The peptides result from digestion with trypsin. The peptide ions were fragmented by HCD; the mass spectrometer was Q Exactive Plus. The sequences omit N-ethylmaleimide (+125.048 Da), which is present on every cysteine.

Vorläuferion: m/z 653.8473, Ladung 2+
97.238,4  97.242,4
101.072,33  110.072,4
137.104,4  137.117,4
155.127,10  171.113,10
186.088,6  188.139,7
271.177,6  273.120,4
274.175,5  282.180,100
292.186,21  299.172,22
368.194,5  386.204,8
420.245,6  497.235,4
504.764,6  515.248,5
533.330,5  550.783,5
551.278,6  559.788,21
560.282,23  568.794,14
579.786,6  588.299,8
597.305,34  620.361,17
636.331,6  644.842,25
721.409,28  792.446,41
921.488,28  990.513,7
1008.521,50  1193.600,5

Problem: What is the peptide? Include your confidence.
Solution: LGQSEATSLQHK[+8.0142], probability 99%

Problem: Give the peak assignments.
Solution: 155.13: y1; 292.19: y2; 420.25: y3; 533.33: y4; 620.36: y5; 721.41: y6; 792.45: y7; 921.49: y8; 1008.52: y9; 504.76: y9^2+; 568.79: y10^2+; 1193.60: y11; 597.31: y11^2+; 171.11: b2; 299.17: b3; 386.20: b4; 515.25: b5; 137.12: y1-H2O; 274.18: y2-H2O; 990.51: y9-H2O; 559.79: y10-H2O^2+; 560.28: y10-NH3^2+; 588.30: y11-H2O^2+; 368.19: b4-H2O; 497.24: b5-H2O; 271.18: a3; 644.84: parent-H2O^2+; 186.09: internal-GQ; 273.12: internal-GQS; 101.07: immonium Q; 110.07: immonium H

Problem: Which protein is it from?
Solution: transketolase (Tkt, Q9VHN7), residues 186 to 197.

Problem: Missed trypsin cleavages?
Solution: Count: 0.

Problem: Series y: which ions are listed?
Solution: y1, y2, y3, y4, y5, y6, y7, y8, y9, y10 and y11.

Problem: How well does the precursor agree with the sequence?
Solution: Expected m/z 653.8457; deviation +2.5 ppm.